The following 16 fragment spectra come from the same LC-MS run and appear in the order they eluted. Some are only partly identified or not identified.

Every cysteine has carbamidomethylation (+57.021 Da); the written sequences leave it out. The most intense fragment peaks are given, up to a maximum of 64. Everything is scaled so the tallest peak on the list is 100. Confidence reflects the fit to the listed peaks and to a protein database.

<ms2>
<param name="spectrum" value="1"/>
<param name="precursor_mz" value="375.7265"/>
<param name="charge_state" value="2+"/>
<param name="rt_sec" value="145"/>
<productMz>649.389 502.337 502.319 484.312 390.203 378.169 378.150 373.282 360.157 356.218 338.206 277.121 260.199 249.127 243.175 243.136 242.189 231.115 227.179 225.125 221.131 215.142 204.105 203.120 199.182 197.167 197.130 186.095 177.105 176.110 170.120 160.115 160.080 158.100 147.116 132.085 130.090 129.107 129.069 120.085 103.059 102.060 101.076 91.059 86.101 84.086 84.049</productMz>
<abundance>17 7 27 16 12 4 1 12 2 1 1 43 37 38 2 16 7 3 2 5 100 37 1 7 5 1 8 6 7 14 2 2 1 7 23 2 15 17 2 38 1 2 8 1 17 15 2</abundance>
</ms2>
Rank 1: none found
Measured neutral mass: 749.438 Da

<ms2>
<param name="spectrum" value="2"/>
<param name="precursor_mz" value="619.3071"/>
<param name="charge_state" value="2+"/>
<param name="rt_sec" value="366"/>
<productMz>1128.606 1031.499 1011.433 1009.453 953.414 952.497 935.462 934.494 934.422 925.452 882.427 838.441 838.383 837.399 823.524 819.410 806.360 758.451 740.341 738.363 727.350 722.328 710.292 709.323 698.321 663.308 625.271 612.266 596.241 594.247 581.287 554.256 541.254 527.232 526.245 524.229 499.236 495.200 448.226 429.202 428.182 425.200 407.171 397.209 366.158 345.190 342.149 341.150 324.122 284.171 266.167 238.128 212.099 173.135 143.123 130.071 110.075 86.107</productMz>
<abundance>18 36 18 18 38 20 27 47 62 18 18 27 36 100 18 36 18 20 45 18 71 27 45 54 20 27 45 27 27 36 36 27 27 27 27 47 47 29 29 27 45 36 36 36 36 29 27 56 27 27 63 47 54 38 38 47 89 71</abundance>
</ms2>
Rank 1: none found
Measured neutral mass: 1236.600 Da

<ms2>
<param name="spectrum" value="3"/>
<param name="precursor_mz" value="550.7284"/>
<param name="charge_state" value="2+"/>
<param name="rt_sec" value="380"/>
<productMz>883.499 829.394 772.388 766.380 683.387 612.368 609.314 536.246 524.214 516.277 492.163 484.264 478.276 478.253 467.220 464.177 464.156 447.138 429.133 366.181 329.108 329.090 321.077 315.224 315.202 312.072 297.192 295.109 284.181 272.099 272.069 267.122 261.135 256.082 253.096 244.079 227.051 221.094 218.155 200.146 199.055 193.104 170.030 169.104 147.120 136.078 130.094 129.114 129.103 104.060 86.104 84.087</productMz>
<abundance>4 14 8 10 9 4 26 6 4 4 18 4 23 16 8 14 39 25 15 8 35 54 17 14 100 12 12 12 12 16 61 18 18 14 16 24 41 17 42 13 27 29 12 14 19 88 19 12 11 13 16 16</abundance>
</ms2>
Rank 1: none found
Measured neutral mass: 1099.442 Da

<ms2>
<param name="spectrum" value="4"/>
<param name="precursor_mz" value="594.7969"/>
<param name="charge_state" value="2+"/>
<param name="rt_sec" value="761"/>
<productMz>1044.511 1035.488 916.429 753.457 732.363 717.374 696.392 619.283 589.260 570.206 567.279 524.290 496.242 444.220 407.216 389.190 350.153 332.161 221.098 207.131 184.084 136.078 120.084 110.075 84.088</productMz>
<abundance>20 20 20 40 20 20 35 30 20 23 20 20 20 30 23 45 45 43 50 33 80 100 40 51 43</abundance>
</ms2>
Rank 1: unassigned
Measured neutral mass: 1187.579 Da

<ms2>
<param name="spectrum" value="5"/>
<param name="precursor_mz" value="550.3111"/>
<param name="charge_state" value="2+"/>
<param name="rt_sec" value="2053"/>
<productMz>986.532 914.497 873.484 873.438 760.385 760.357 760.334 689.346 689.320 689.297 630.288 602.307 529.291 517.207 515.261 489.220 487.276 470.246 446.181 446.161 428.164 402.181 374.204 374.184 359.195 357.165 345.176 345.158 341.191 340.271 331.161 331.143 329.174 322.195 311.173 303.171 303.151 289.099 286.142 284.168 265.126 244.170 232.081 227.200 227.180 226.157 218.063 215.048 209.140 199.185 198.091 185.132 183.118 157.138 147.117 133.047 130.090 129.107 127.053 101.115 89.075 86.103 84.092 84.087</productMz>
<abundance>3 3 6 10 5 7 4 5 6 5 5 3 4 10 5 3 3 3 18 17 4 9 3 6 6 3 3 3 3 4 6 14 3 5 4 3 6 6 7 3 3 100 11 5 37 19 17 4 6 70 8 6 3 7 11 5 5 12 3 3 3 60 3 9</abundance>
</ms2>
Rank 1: LLLACGIDPK
Match confidence: 90%
Elemental formula: C49H86N12O14S
Bonds covered: 8 of 9
Measured neutral mass: 1098.608 Da
Peak labels: 130.090 is y1-17 | 133.047 is immonium C(cam) | 147.117 is y1 | 157.138 is int LA-28 | 185.132 is int LA | 199.185 is a2 | 218.063 is int CG | 226.157 is y2-18 | 227.180 is b2 | 244.170 is y2 | 286.142 is int GID | 289.099 is int ACG | 331.143 is int CGI | 340.271 is b3 | 341.191 is y3-18 | 345.158 is int LAC | 345.176 is y6^2 | 359.195 is y3 | 402.181 is int LACG | 529.291 is y5 | 689.320 is y6 | 760.357 is y7 | 873.438 is y8 | 986.532 is y9

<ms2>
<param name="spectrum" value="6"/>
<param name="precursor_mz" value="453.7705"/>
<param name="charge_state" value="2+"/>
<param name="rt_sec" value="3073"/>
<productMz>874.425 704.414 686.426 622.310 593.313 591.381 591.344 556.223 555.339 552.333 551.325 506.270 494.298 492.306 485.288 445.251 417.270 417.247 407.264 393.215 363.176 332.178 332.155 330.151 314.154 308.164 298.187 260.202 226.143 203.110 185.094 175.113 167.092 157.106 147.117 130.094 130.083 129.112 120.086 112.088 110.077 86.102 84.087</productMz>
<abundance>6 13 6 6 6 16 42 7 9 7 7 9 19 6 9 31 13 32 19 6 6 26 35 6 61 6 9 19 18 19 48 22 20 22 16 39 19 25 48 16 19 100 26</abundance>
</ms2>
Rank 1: TTIPSFLK
Match confidence: 95%
Elemental formula: C43H71N9O12
Bonds covered: 6 of 7
Measured neutral mass: 905.526 Da
Peak labels: 130.083 is y1-17 | 147.117 is y1 | 175.113 is a2 | 185.094 is b2-18 | 203.110 is b2 | 260.202 is y2 | 298.187 is b3-18 | 314.154 is int PSF-18 | 332.155 is int PSF | 407.264 is y3 | 445.251 is prec-17^2 | 494.298 is y4 | 591.344 is y5 | 686.426 is y6-18 | 704.414 is y6

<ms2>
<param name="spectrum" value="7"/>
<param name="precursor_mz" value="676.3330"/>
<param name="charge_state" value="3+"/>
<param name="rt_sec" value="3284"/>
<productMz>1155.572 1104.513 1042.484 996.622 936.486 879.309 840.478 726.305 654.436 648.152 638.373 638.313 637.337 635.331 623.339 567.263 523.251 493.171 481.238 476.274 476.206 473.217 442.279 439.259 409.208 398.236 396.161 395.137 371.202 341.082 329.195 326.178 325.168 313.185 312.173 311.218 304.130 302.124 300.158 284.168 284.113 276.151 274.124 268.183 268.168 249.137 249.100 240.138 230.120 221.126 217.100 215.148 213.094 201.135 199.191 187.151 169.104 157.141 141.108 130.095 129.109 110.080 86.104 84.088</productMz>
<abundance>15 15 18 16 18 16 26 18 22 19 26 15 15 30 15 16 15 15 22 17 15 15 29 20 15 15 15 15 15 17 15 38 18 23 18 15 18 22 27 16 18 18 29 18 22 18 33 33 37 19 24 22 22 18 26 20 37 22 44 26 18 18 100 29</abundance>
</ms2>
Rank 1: none found
Measured neutral mass: 2025.977 Da

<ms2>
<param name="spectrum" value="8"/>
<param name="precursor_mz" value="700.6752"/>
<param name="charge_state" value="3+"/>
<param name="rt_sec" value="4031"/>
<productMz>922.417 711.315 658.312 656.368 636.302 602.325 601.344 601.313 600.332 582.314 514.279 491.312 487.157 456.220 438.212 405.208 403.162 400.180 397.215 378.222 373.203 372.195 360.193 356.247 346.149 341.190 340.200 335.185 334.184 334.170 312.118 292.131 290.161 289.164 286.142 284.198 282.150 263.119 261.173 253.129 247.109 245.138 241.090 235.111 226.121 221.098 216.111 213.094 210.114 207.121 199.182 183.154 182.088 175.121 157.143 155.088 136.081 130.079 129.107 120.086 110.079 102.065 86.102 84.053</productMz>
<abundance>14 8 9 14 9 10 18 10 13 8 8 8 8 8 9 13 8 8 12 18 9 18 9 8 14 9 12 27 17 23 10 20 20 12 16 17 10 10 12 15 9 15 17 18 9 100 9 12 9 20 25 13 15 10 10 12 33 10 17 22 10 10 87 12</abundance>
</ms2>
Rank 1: no reliable match
Measured neutral mass: 2099.004 Da

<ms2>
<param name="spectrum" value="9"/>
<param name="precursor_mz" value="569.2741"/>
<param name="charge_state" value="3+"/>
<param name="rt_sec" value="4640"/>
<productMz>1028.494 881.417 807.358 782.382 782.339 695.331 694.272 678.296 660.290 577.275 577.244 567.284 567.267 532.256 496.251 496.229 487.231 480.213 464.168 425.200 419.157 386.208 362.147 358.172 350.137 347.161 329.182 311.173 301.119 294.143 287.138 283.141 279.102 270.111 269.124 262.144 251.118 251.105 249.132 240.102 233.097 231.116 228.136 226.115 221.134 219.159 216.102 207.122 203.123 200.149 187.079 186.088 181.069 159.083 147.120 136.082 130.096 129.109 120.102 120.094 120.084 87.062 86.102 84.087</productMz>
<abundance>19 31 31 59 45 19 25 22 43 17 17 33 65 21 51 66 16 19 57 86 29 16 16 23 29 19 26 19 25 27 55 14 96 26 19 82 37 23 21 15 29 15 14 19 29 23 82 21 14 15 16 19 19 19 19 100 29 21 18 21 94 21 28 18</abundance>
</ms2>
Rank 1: no peptide assigned
Measured neutral mass: 1704.800 Da

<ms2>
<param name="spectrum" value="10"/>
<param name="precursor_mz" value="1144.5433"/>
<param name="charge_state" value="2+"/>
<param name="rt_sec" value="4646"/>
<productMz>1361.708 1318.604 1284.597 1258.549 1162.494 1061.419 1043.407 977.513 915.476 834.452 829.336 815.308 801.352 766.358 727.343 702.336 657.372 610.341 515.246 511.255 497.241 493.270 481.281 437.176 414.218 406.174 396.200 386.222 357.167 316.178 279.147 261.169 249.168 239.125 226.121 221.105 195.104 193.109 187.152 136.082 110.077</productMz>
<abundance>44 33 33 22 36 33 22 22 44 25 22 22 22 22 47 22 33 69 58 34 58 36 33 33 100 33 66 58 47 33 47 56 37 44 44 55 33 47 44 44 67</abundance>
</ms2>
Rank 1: unassigned
Measured neutral mass: 2287.072 Da

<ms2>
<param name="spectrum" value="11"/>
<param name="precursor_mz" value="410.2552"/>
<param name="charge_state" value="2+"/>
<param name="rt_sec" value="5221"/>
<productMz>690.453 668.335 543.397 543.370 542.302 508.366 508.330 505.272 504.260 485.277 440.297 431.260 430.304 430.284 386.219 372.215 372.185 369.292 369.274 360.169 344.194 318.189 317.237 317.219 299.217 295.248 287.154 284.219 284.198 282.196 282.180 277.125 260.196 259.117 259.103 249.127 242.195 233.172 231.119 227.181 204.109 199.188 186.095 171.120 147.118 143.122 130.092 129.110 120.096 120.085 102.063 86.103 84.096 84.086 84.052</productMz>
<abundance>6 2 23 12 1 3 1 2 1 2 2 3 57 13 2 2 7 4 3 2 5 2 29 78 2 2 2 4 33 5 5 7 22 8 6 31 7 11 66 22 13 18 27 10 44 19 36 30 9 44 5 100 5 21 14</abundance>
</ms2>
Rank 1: EFLLGLK
Match confidence: 98%
Elemental formula: C40H66N8O10
Bonds covered: 6 of 6
Measured neutral mass: 818.496 Da
Peak labels: 147.118 is y1 | 249.127 is a2 | 259.103 is b2-18 | 260.196 is y2 | 277.125 is b2 | 284.198 is int LLG | 317.219 is y3 | 372.185 is b3-18 | 430.304 is y4 | 431.260 is int FLLG | 485.277 is b4-18 | 542.302 is b5-18 | 543.397 is y5 | 690.453 is y6

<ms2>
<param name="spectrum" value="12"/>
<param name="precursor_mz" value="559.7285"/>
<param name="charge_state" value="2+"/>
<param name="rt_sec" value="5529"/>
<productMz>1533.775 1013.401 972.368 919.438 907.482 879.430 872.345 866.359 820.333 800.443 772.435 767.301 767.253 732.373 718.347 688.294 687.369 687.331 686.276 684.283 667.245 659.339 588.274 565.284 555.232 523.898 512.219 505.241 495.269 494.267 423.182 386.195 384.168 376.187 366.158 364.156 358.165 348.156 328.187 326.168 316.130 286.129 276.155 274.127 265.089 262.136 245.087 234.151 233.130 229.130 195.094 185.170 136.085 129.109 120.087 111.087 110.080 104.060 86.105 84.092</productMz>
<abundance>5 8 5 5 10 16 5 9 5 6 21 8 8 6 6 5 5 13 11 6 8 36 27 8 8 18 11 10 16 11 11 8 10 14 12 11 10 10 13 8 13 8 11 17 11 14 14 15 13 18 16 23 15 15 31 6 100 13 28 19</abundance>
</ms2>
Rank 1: unidentified
Measured neutral mass: 1117.442 Da

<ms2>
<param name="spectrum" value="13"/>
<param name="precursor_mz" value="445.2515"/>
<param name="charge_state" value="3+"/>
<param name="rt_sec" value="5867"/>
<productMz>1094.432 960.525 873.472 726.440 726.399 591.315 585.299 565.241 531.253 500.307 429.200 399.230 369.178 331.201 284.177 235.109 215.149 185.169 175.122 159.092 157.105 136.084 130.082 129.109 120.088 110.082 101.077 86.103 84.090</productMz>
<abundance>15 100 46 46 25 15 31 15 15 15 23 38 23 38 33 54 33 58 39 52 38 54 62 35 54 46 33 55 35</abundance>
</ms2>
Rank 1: unknown
Measured neutral mass: 1332.733 Da

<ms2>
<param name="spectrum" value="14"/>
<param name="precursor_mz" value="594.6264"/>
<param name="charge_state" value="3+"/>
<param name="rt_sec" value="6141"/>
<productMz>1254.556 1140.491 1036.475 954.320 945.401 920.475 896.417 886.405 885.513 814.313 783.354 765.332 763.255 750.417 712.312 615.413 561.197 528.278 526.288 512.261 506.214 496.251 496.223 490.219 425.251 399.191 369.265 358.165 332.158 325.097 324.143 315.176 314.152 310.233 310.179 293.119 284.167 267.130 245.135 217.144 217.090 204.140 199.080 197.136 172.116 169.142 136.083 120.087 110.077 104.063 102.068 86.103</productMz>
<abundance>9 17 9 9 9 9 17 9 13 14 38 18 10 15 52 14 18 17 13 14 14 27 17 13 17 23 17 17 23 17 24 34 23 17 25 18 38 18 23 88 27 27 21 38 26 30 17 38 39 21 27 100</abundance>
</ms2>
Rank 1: none found
Measured neutral mass: 1780.857 Da

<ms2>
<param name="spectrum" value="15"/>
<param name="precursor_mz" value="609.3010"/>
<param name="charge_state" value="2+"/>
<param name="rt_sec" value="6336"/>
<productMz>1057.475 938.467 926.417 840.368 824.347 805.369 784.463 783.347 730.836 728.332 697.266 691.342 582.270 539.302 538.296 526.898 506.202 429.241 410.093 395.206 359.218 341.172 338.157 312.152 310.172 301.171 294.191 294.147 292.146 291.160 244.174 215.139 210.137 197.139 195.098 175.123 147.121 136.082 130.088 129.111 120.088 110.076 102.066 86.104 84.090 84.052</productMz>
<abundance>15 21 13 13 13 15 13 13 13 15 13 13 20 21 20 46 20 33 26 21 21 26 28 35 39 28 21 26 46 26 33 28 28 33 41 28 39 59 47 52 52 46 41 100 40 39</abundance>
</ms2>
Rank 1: no confident match
Measured neutral mass: 1216.587 Da

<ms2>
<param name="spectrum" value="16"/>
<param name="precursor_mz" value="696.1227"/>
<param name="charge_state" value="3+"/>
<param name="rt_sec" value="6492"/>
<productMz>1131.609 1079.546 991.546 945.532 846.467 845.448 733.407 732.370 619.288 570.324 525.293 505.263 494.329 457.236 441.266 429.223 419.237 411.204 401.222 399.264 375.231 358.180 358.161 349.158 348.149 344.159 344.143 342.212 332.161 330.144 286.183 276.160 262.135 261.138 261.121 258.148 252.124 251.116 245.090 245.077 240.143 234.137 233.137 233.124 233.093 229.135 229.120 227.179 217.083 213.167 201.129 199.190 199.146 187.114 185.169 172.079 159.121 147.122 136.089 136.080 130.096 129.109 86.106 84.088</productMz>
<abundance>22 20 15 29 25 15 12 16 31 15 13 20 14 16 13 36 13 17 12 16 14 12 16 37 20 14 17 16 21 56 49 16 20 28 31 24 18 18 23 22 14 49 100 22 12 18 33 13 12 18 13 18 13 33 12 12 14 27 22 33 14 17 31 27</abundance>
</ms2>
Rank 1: no reliable match
Measured neutral mass: 2085.346 Da

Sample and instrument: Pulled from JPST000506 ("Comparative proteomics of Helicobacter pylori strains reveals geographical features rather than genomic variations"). Recorded for this sample: organism: Helicobacter pylori. Protease for the digest: trypsin.